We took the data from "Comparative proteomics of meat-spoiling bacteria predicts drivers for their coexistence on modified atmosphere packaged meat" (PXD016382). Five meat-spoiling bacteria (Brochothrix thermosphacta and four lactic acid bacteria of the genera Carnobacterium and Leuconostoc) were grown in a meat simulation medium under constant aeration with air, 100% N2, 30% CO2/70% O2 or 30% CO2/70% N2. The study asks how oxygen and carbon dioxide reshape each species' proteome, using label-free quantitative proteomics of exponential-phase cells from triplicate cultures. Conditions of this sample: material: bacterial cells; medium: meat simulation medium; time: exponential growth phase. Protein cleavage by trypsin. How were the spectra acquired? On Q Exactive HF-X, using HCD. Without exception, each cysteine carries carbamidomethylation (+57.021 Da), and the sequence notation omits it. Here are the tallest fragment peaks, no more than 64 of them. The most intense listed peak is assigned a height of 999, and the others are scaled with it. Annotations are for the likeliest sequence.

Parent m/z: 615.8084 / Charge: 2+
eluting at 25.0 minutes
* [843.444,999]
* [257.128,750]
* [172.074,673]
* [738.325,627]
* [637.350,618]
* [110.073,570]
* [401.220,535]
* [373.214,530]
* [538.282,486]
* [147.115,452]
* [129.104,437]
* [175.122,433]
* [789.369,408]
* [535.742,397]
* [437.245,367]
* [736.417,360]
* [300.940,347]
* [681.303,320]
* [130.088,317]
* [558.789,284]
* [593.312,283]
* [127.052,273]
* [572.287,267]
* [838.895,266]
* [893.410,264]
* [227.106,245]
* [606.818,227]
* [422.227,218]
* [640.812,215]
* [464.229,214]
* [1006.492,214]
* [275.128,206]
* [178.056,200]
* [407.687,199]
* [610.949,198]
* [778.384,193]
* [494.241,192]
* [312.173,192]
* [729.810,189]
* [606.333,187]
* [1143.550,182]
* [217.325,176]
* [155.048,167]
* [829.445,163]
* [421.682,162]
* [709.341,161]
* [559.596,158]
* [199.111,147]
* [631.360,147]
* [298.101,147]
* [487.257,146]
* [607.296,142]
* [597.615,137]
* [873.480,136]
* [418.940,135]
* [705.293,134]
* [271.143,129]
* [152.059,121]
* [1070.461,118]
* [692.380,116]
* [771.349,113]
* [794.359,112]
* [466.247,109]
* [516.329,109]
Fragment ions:
y1: 175.122
y4: 516.329
y5: 631.360
y7: 843.444
y7++: 422.227
b3: 257.128
prec-NH3++: 607.296
What it could be: {"AANMPN(deam)DNVKR": "98%"}
Formula: C49H83N17O18S
Matched intensity: 16%
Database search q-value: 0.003
Neutral mass: 1229.602 Da
Residues the ladder does not order: A1-N3, P5-N6, N8-K10